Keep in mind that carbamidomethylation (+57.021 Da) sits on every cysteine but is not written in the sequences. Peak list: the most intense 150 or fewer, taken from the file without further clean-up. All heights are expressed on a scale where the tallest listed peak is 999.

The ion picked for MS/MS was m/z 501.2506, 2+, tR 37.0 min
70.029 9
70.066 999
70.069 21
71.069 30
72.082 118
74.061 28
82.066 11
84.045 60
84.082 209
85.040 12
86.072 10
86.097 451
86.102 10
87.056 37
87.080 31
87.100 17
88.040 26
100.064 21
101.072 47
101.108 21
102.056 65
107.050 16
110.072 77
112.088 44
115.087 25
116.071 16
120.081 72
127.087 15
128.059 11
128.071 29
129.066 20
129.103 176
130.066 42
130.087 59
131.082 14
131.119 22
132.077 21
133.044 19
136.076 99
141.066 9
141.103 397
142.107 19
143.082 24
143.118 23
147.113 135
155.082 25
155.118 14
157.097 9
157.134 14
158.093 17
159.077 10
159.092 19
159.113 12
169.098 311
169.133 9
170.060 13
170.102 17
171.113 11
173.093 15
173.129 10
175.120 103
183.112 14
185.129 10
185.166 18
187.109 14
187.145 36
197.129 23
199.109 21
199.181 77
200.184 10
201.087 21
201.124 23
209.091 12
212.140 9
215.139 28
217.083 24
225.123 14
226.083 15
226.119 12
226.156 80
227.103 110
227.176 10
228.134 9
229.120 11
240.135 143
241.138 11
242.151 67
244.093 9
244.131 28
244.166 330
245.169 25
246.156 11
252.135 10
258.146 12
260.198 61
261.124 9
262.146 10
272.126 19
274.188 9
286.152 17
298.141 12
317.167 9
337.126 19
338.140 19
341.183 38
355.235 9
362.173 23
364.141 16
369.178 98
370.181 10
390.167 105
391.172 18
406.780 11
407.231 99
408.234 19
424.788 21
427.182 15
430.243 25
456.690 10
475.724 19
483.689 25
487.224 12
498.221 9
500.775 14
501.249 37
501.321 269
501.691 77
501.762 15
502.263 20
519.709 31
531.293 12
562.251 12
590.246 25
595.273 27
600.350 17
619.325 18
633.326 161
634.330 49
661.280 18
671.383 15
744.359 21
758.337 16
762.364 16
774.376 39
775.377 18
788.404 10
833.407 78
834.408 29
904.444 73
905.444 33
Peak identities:
147.113  y1
244.166  y2
407.231  y3
633.326  y5
317.167  y5^2
762.364  y6
833.407  y7
904.444  y8
169.098  b2
240.135  b3
369.178  b4
595.273  b6
758.337  b7
129.103  y1-H2O
130.087  y1-NH3
226.156  y2-H2O
744.359  y6-H2O
141.103  a2
212.140  a3
341.183  a4
501.249  p^2
115.087  int AA-CO
143.082  int AA
173.093  int AE-CO
199.109  int EP-CO
201.087  int AE
209.091  int EP-H2O
227.103  int EP
261.124  int YP
272.126  int AAE
298.141  int AEP
390.167  int PEY
427.182  int AEPE
487.224  int PEYP
70.066  imm P
84.045  imm E-H2O
84.082  imm K-NH3
101.108  imm K
102.056  imm E
136.076  imm Y
71.069  imm P+i
142.107  a2+i
170.102  b2+i
241.138  b3+i
245.169  y2+i
370.181  b4+i
391.172  int PEY+i
408.234  y3+i
634.330  y5+i
834.408  y7+i
905.444  y8+i
Putative peptide: PAAEPEYPK
Posterior probability: 0.99
Lower-ranked matches: nothing close
PTMs: none | Elemental formula: C46H68N10O15 | Calculated mass: 1000.4866 Da | Precursor mass error: +0.1 ppm | Cleavages seen: 7 of 8 | Protein's organism: Homo sapiens | Measured neutral mass: 1000.487 Da | Termini: one end was not made by the enzyme | Order not shown by the fragments: P5-E6

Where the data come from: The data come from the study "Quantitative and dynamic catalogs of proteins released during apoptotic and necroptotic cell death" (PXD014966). The material is from Homo sapiens. Recorded for this sample: time: 7 h; method: label-free. Cleavage enzyme: trypsin. Acquired with HCD fragmentation.